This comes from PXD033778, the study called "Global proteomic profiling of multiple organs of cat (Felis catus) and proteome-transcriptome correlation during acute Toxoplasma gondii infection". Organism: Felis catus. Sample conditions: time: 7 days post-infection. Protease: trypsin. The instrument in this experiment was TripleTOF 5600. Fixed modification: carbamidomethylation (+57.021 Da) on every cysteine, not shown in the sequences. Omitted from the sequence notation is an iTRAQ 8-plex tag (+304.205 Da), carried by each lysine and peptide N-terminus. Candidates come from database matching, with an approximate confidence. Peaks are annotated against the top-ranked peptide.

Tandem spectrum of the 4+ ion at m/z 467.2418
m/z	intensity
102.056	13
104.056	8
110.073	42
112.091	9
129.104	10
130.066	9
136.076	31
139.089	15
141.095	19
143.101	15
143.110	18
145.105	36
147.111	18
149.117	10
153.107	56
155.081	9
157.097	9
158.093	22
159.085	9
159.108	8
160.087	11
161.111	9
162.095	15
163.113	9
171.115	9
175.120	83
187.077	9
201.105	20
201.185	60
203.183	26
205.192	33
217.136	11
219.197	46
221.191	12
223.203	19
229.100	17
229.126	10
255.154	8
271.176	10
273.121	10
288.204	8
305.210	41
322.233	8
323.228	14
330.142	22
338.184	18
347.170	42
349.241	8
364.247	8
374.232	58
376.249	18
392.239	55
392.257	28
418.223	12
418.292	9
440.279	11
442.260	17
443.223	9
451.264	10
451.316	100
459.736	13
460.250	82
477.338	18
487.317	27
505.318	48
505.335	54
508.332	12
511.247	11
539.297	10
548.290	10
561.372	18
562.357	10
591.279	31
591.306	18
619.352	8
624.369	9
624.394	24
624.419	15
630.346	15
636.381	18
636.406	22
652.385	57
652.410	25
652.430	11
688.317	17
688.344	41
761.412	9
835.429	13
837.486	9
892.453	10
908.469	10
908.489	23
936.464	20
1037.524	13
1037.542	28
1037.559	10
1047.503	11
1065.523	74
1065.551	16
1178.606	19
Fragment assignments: 175.120: y(1) +R, 347.170: y(3) +GD, 460.250: y(4) +I, 688.344: y(6) +PM, 835.429: b(5), 418.223: b(5)++, 1065.523: b(7) +TE, 1178.606: b(8) +L, 158.093: y(1)-NH3, 273.121: y(2)-NH3, 330.142: y(3)-NH3, 443.223: y(4)-NH3, 630.346: b(3)-NH3, 459.736: b(6)-H2O++, 1047.503: b(7)-H2O, 562.357: a(2), 102.056: immonium E, 305.210: intact tag
Putative peptide: REGMGTELPMIGDR (90%)
Modifications: only the fixed ones; Elemental formula: C70[13C]7H132N23[15N]O25S2; Monoisotopic mass: 1864.9442 Da; Share of listed intensity explained: 24%; Cleavages seen: 6 of 13; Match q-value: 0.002; Species: Felis catus; Order taken from the database: R1-G5, T6-E7, P9-M10, G12-D13